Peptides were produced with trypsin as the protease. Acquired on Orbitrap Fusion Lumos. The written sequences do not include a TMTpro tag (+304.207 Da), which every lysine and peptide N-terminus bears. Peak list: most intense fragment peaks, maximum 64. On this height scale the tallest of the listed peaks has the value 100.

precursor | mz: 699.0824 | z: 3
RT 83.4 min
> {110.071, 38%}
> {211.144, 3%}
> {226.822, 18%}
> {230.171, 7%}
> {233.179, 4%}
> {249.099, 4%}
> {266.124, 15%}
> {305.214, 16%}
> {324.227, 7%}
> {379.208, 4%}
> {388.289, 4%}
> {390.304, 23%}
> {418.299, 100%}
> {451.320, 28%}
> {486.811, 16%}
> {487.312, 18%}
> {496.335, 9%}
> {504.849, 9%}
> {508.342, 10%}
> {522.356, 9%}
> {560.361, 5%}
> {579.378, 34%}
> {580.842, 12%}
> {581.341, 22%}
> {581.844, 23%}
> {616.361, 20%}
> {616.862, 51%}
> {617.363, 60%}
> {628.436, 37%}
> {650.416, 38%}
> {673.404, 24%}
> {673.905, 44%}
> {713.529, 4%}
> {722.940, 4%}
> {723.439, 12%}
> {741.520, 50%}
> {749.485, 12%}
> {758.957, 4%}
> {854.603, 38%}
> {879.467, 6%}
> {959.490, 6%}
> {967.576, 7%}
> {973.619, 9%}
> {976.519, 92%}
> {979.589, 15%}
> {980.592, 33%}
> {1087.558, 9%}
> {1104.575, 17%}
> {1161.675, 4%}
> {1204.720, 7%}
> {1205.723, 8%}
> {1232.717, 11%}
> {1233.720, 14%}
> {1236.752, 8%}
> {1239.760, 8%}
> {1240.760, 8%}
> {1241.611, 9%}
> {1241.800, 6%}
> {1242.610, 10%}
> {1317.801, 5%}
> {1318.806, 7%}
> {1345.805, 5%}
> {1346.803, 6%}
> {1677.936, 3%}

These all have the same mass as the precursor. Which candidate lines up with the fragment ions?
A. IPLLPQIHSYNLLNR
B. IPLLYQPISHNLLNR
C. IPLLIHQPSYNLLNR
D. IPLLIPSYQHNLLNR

C, IPLLIHQPSYNLLNR.

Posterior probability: 0.99
Ions assigned: b1 = 418.299, y8 = 976.519, b4 = 741.520, immonium H = 110.071, b5 = 854.603, b3 = 628.436, a1 = 390.304, y9 = 1104.575, intact tag = 305.214, b6++ = 496.335, y9-NH3 = 1087.558, int. PLL = 324.227, y7 = 879.467, y8-NH3 = 959.490, b7++ = 560.361, int. IHQ = 379.208, y14 = 1677.936